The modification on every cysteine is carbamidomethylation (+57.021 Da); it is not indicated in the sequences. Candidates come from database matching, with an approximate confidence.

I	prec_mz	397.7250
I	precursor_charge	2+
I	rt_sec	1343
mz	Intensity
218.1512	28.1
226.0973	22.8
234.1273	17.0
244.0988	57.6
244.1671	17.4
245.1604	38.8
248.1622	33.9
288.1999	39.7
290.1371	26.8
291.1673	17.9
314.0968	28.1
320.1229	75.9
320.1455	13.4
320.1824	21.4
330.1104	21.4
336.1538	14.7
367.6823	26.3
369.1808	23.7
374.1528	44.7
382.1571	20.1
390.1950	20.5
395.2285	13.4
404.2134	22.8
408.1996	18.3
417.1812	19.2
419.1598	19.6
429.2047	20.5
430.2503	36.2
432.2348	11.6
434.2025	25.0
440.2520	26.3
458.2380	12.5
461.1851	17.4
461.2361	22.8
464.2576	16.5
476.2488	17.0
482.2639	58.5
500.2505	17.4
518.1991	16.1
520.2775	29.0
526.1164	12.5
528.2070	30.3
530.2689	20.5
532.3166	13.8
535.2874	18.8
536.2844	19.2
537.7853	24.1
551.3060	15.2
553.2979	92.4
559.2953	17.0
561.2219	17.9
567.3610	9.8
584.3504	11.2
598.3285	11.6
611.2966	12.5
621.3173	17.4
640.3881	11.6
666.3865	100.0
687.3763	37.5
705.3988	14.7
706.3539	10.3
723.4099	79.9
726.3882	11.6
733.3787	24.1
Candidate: AGLASFTK
How sure: very high, 99%
Alternative assignments: n/a
Backbone bonds with an ion: 6 of 7; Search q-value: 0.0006; From protein: Oxidoreductase, short-chain dehydrogenase/reductase family (BruAb1_0734, Q57E26)
Annotation: 248.1622 (y2+); 395.2285 (y3+); 482.2639 (y4+); 553.2979 (y5+); 666.3865 (y6+); 723.4099 (y7+); 464.2576 (y4-H2O+); 535.2874 (y5-H2O+); 705.3988 (y7-H2O+)

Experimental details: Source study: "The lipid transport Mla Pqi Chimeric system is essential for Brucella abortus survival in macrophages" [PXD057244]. The sample comes from Brucella abortus. Protease: trypsin. Measurements were performed with timsTOF Pro as the instrument.